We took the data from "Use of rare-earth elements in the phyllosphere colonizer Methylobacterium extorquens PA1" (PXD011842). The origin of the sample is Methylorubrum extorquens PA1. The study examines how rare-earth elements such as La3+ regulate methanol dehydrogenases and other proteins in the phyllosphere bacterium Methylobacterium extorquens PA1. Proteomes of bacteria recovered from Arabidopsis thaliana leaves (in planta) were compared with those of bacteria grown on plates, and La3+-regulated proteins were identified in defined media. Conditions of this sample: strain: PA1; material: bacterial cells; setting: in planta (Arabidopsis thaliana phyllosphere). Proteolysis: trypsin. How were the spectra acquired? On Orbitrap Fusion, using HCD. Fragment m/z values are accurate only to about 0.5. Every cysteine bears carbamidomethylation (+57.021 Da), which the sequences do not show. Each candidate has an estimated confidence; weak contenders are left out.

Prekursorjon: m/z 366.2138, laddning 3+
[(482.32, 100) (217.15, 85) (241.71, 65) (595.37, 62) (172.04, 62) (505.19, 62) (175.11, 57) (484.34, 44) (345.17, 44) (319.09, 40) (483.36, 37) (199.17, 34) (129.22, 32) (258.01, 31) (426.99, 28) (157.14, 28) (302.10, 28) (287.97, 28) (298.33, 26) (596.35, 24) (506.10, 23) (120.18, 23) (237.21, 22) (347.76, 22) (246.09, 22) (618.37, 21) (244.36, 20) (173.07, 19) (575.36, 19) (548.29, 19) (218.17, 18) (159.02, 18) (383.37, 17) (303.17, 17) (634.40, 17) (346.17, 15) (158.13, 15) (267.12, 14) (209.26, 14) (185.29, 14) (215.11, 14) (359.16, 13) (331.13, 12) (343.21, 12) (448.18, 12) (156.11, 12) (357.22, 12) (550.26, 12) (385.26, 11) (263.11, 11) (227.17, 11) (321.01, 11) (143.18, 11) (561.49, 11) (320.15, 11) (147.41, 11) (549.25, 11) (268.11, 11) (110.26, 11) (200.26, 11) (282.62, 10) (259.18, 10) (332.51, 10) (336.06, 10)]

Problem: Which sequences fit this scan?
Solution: MISGLIHVAR, 99%

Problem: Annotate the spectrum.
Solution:
- 175.11: y1
- 246.09: y2
- 345.17: y3
- 482.32: y4
- 241.71: y4^2
- 595.37: y5
- 298.33: y5^2
- 199.17: y5^3
- 383.37: y7^2
- 426.99: y8^2
- 157.14: y1-H2O
- 217.15: a2
- 596.35: y5 M+1

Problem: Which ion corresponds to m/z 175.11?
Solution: m/z 175.11 corresponds to y1, i.e. the last residue (R), charge 1+.

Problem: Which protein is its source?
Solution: Glycosyl transferase (KEC54_10050, A0AAX3WKC8), residues 1 to 10 (other genes whose proteins hold it: 1).

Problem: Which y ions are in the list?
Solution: y1, y2, y3, y4, y5, y7 and y8.